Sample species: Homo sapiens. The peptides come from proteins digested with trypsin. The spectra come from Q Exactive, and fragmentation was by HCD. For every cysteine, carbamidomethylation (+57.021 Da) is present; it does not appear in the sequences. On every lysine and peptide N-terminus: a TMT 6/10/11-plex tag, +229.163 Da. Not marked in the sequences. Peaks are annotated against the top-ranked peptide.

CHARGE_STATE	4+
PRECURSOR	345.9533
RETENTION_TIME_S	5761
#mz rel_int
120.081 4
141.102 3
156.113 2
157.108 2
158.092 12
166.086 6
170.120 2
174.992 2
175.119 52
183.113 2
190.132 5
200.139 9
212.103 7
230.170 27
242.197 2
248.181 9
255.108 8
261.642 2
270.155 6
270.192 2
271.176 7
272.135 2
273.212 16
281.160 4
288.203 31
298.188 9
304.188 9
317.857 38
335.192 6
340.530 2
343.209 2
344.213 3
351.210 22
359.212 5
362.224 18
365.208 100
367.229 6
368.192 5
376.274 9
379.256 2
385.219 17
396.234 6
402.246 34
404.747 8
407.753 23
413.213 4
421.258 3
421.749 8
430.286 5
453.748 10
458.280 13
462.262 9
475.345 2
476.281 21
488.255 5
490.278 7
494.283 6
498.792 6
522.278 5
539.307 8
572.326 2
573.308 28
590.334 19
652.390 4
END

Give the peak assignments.
157.108: y1-H2O | 158.092: y1-NH3 | 175.119: y1 | 230.170: cleaved tag | 261.642: y4-NH3^2+ | 270.155: y4^2+ | 270.192: y2-H2O | 271.176: y2-NH3 | 272.135: internal DR | 288.203: y2 | 365.208: b4^2+ | 385.219: y3-NH3 | 396.234: y6-NH3^2+ | 402.246: y3 | 404.747: y6^2+ | 421.749: b5^2+ | 430.286: a2 | 453.748: y7-NH3^2+ | 458.280: b2 | 462.262: y7^2+ | 490.278: b6^2+ | 522.278: y4-NH3 | 539.307: y4 | 573.308: b3 | 652.390: y5

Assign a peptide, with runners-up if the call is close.
1) DIDRLHNLR, probability 0.99